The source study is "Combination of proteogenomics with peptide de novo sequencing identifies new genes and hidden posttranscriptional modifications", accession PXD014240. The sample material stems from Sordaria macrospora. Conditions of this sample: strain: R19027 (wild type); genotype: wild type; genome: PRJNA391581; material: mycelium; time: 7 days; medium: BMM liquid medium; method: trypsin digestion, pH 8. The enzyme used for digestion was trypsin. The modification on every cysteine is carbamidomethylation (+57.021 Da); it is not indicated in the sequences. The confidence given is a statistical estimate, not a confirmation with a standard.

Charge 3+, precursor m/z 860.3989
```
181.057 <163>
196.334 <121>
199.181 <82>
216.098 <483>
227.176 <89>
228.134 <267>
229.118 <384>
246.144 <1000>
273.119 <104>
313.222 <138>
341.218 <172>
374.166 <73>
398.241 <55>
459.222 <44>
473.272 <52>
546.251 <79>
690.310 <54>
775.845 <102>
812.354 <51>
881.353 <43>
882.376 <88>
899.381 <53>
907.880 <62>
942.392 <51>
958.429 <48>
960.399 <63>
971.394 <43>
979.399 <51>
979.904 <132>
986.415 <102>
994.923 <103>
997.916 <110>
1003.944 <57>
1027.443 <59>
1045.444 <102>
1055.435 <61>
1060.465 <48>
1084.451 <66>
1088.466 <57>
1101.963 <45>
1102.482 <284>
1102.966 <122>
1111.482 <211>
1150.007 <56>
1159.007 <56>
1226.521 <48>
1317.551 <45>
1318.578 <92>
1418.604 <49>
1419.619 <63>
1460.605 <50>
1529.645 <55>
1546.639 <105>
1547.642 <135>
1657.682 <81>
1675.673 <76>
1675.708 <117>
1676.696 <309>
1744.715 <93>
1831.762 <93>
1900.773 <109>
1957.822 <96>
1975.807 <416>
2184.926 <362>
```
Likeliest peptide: SQGTSQTSSSHTQTQESSSGLGGLLN - probable, 90%
Mods: none
Chemical formula: C101H167N33O46
Share of listed intensity explained: 56%
Bonds covered: 10 of 25
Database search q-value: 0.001
Source protein: DUF7721 domain-containing protein (SMACR_00186, A0A8S9A4J2)
Residues: 217-242
Taxon: Sordaria macrospora
Stretches of unproven order: S1-Q2, S5-T7, S8-H11, T12-Q13, Q15-E16, S17-L21, G22-L24, L25-N26
Ion assignments:
* 246.14 = y2
* 473.27 = y5
* 216.10 = b2
* 273.12 = b3
* 374.17 = b4
* 690.31 = b7
* 1088.47 = b11
* 1317.55 = b13
* 1418.60 = b14
* 1675.71 = b16
* 228.13 = y2-H2O
* 229.12 = y2-NH3
* 341.22 = y3-H2O
* 398.24 = y4-H2O
* 1529.65 = b15-NH3
* 1657.68 = b16-H2O
* 1744.72 = b17-H2O
* 1831.76 = b18-H2O
* 960.40 = b19-NH3(2+)
* 1975.81 = b20-H2O
* 1045.44 = b21-NH3(2+)
* 1101.96 = b23-H2O(2+)
* 1102.48 = b23-NH3(2+)
* 1159.01 = b24-NH3(2+)
* 1060.47 = a11
* 199.18 = int(LL-CO)
* 227.18 = int(LL)
* 459.22 = int(TQTQ)
* 1419.62 = b14 M+1